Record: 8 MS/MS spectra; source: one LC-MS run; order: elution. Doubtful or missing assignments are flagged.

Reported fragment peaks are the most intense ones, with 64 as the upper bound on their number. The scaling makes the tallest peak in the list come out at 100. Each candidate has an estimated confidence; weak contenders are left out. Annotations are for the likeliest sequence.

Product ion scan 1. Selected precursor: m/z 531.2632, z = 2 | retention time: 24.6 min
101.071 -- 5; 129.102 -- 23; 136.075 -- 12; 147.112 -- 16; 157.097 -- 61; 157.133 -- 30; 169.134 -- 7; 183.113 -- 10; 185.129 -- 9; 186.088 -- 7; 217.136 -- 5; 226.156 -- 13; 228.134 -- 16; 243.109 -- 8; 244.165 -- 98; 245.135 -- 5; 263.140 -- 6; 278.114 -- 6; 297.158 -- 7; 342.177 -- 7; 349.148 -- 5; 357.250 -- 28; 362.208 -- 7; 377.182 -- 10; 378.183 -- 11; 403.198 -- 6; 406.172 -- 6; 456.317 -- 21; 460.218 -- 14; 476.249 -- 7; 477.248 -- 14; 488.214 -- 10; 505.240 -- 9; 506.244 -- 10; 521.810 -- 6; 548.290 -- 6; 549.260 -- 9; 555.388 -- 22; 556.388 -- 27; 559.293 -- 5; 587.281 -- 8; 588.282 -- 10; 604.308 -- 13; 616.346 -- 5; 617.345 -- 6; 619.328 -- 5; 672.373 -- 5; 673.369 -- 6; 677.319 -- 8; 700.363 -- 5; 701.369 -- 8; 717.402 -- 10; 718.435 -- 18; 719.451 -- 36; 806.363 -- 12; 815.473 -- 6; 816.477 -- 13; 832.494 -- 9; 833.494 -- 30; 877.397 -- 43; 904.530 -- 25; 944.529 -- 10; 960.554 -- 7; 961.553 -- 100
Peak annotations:
549.260	y4
677.319	y5
806.363	y6
877.397	y7
185.129	b2
157.133	a2
101.071	immonium Q
Possible peptides:
  AIAEQWGMR (90%)
Elemental formula: C46H72N14O13S
Backbone bonds with an ion: 4 of 8
Protein's organism: Akkermansia muciniphila
Apparently also in the isolation window: VGANYVVLPK/2 at m/z 530.31, with y1 147.112, b2 157.097, b3 228.134, y2 244.165, b4 342.177, y3 357.250, y4 456.317, b5 505.240, y5 555.388, b6 604.308, y7 832.494, y9 960.554

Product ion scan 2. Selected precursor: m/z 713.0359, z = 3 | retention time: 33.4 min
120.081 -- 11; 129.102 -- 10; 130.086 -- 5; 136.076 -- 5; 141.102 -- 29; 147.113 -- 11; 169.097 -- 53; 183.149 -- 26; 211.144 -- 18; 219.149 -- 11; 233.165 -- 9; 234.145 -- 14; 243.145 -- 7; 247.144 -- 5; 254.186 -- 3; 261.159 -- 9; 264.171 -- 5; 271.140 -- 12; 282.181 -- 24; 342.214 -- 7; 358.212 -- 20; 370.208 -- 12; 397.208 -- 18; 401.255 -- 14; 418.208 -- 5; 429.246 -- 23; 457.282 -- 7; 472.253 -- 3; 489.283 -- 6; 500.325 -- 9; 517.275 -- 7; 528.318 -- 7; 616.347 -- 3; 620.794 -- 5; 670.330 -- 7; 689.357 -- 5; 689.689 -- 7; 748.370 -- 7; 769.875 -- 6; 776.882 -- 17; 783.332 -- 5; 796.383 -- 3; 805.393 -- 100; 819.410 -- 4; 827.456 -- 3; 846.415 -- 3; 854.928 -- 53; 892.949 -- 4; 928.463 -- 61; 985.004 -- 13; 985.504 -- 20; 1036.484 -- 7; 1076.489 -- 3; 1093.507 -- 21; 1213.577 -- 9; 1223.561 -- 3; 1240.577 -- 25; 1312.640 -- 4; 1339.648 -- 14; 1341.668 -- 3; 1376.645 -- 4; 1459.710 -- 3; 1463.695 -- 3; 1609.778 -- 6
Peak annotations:
528.318	y4
776.882	y12^2+
261.159	b2
358.212	b3
472.253	b4
1609.778	b13
805.393	b13^2+
243.145	b2-H2O
796.383	b13-H2O^2+
233.165	a2
120.081	immonium F
136.076	immonium Y
Possible peptides:
  LFPNLYHFEEYGVPQKR (30%)
  LPENITKRDVYGM[+15.9949]NVGWK picked at isotope +1 (10%)

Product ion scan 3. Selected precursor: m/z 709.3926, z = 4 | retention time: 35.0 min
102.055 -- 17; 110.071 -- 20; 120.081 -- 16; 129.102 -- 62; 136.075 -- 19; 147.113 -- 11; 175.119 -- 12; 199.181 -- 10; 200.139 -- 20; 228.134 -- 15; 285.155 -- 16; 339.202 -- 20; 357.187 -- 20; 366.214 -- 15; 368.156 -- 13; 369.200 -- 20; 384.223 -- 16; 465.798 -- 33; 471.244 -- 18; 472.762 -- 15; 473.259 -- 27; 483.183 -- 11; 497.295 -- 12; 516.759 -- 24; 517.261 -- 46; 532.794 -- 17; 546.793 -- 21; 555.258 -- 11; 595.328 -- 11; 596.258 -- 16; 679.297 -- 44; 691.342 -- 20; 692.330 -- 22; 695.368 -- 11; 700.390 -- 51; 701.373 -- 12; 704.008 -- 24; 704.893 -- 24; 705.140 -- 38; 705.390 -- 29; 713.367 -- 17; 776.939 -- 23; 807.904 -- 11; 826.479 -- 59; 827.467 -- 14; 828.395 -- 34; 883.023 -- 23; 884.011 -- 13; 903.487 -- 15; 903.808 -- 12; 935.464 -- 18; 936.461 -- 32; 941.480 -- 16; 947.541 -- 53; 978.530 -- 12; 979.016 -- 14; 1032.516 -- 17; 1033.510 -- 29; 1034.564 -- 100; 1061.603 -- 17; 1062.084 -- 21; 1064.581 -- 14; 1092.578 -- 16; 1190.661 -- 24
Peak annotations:
175.119	y1
369.200	y3
497.295	y4
713.367	y6
357.187	y6^2+
828.395	y7
941.480	y8
471.244	y8^2+
776.939	b15^2+
826.479	b16^2+
883.023	b17^2+
947.541	b18^2+
1061.603	b20^2+
199.181	a2
704.893	p-H2O^4+
705.140	p-NH3^4+
102.055	immonium E
110.071	immonium H
705.390	p-NH3^4+ iso1
Possible peptides:
  LISRTDAALGDRLLGVIELDSEKHGR (90%)
Elemental formula: C121H208N38O40
Backbone bonds with an ion: 9 of 25
Protein's organism: Akkermansia muciniphila
Apparently also in the isolation window: QVGVPAIVVYMNK/2 at m/z 709.40, with y1 147.113, b2 228.134, b3 285.155, b4 384.223, y4 555.258, y9 1034.564, y11 1190.661

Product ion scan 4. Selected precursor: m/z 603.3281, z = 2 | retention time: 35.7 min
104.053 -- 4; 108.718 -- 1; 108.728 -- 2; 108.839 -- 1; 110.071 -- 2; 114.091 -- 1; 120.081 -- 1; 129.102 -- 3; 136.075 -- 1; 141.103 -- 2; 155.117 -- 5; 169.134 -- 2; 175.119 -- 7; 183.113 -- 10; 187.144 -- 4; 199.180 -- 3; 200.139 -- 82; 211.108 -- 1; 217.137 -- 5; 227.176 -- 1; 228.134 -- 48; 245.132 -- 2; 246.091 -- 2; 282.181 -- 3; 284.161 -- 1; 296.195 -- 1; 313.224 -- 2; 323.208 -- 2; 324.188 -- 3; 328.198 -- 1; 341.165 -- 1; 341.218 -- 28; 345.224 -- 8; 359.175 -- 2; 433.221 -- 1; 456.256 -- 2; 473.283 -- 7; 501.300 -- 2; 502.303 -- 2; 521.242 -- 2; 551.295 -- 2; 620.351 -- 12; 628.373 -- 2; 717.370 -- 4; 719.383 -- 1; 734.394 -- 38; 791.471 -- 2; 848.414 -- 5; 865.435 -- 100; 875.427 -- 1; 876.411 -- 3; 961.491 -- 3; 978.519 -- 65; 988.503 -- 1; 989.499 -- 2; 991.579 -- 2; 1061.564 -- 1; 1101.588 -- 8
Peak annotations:
175.119	y1
345.224	y3
473.283	y4
620.351	y5
734.394	y6
865.435	y7
433.221	y7^2+
978.519	y8
228.134	b2
341.218	b3
328.198	y3-NH3
456.256	y4-NH3
717.370	y6-NH3
848.414	y7-NH3
961.491	y8-NH3
211.108	b2-NH3
323.208	b3-H2O
324.188	b3-NH3
200.139	a2
313.224	a3
199.180	internal LI-CO
217.137	internal IM-CO
227.176	internal LI
245.132	internal IM
246.091	internal MN
359.175	internal IMN
104.053	immonium M
120.081	immonium F
Possible peptides:
  NLIMNFQGLR (99%)
Elemental formula: C53H88N16O14S
Backbone bonds with an ion: 7 of 9
Protein's organism: Akkermansia muciniphila

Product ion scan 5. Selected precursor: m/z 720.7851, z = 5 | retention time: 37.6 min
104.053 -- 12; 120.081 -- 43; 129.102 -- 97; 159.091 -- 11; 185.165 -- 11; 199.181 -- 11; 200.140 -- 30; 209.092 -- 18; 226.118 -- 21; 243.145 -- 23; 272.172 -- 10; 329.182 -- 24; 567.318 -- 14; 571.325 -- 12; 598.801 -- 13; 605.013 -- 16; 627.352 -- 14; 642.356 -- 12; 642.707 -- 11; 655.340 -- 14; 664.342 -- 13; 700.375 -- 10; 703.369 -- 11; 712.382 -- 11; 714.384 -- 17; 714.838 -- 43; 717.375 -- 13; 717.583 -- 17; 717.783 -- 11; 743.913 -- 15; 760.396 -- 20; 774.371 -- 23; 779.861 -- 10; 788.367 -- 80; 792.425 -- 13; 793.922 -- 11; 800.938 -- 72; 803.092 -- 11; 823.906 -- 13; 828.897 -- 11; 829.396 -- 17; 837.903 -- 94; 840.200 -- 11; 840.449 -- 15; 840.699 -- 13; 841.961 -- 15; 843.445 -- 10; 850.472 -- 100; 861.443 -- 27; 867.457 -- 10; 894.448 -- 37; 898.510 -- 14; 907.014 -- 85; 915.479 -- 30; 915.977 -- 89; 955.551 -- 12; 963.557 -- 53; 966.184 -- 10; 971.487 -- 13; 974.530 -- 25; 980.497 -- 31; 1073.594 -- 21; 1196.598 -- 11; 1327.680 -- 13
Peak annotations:
703.369	y6
760.396	y7
861.443	y8
974.530	y9
1073.594	y10
743.913	y14^2+
800.938	y15^2+
850.472	y16^2+
567.318	y16^3+
907.014	y17^2+
605.013	y17^3+
963.557	y18^2+
642.707	y18^3+
243.145	b2
714.838	b13^2+
788.367	b14^2+
837.903	b15^2+
894.448	b16^2+
129.102	y1-H2O
200.140	y2-H2O
571.325	y5-H2O
792.425	y15-NH3^2+
841.961	y16-NH3^2+
226.118	b2-NH3
779.861	b14-NH3^2+
828.897	b15-H2O^2+
829.396	b15-NH3^2+
717.375	p-NH3^5+
120.081	immonium F
Possible peptides:
  NKTIFTPHVDCGDFVIIVNADKVVLTGNKENAK (90%)
Elemental formula: C160H259N43O49S
Backbone bonds with an ion: 13 of 32
Protein's organism: Akkermansia muciniphila

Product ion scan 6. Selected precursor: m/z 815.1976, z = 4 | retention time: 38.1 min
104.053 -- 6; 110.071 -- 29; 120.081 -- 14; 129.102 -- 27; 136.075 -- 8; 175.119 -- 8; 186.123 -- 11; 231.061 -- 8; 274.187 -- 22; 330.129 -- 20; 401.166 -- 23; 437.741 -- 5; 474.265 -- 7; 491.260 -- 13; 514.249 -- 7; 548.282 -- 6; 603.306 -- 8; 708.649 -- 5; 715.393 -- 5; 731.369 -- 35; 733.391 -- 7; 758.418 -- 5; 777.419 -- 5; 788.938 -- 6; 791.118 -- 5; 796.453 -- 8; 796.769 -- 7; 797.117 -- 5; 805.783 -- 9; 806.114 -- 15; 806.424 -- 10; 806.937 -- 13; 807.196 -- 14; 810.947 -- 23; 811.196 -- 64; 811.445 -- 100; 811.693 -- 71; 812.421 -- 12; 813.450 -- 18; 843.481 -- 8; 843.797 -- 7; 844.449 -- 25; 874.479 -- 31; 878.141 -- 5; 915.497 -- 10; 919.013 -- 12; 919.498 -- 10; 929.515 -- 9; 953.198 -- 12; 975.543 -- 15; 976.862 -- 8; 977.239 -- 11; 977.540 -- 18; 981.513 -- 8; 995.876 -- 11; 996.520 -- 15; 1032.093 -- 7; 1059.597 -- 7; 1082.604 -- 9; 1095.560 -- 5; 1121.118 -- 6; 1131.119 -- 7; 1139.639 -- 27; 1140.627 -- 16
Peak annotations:
175.119	y1
474.265	y4
777.419	y7
874.479	y8
437.741	y8^2+
1059.597	y10
715.393	y14^2+
813.450	y16^2+
1121.118	y22^2+
915.497	y26^3+
953.198	y27^3+
231.061	b2
330.129	b3
401.166	b4
514.249	b5
120.081	immonium F
Possible peptides:
  DDVAIIDFKTTLDGKPVAEAVGKPVGFLEGR (90%)
Elemental formula: C147H237N37O46
Backbone bonds with an ion: 12 of 30
Protein's organism: Akkermansia muciniphila

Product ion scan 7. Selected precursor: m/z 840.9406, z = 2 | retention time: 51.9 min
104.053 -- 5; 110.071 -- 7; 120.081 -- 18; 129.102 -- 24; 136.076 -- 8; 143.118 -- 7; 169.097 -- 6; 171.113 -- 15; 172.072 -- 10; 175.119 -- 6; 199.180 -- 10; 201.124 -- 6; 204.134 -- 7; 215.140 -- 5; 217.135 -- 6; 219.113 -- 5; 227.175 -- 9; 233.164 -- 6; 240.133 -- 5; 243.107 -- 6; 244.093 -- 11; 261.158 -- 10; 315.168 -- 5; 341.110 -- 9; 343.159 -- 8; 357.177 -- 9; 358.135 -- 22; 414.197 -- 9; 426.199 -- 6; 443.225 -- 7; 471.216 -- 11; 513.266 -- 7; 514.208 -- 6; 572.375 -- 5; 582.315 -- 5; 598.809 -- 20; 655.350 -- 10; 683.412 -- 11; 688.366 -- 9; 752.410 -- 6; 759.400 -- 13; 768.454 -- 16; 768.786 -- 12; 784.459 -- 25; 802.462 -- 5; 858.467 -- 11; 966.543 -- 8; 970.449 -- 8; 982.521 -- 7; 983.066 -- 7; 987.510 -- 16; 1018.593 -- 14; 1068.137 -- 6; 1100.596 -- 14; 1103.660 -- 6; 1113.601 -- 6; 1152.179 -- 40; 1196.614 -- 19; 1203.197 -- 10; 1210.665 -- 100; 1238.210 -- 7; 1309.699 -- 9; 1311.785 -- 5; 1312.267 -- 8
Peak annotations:
175.119	y1
752.410	y6
966.543	y8
1113.601	y9
1210.665	y10
172.072	b2
243.107	b3
358.135	b4
471.216	b5
341.110	b4-NH3
443.225	a5
414.197	internal NADI
104.053	immonium M
120.081	immonium F
136.076	immonium Y
Possible peptides:
  GNADIPFTLAVMLYR (99%)
Elemental formula: C77H121N19O21S
Backbone bonds with an ion: 8 of 14
Protein's organism: Akkermansia muciniphila
Apparently also in the isolation window: ILEGKAAPSDVDLLIEVANQIEGK/3 at m/z 841.46, with y2 204.134, b2 227.175, b7 683.412, y6 688.366, y7 759.400, y8 858.467, b10 982.521, y9 987.510, y10 1100.596, b12 1196.614, b13 1309.699

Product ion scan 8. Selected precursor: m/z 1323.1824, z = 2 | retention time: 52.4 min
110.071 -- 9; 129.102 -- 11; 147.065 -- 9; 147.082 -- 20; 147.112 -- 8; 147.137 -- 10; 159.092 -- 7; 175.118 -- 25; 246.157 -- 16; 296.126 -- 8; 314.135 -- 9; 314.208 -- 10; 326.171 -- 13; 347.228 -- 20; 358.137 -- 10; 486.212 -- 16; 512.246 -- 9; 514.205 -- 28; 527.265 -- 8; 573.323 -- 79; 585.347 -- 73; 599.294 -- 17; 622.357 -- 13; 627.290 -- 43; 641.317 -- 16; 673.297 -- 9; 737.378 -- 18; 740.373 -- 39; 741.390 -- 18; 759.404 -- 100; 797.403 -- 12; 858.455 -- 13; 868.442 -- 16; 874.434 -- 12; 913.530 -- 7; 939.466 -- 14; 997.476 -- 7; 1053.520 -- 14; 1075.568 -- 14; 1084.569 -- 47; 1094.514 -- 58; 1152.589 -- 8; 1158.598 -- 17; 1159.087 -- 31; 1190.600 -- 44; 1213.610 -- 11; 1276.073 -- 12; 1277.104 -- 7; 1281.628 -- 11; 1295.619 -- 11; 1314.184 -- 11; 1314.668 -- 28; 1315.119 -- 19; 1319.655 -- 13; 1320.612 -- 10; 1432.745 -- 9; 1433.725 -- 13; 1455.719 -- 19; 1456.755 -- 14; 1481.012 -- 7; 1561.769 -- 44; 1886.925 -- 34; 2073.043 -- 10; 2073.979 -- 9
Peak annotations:
147.112	y1
347.228	y3
573.323	y5
759.404	y6
874.434	y7
1084.569	y9
1213.610	y10
1455.719	y12
1158.598	y19^2+
1075.568	b9
1190.600	b10
1319.655	b11
1432.745	b12
1561.769	b13
1886.925	b16
2073.043	b17
129.102	y1-H2O
741.390	y6-H2O
1314.184	p-H2O^2+
1314.668	p-NH3^2+
296.126	internal PES-H2O
314.135	internal PES
326.171	internal PLD
159.092	immonium W
Possible peptides:
  ITDYAERLIDELEPLDWPESIK (90%)
Elemental formula: C120H185N27O40
Backbone bonds with an ion: 11 of 21
Protein's organism: Akkermansia muciniphila

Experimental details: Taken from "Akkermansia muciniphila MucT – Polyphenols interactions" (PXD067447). Sample source (organism): Akkermansia muciniphila ATCC BAA-835. Conditions of this sample: strain: MucT (ATCC BAA-835); material: cells; medium: basal medium; treatment: vehicle control; time: 21 h. The digest was prepared with trypsin. Measured on Orbitrap Exploris 480 (HCD).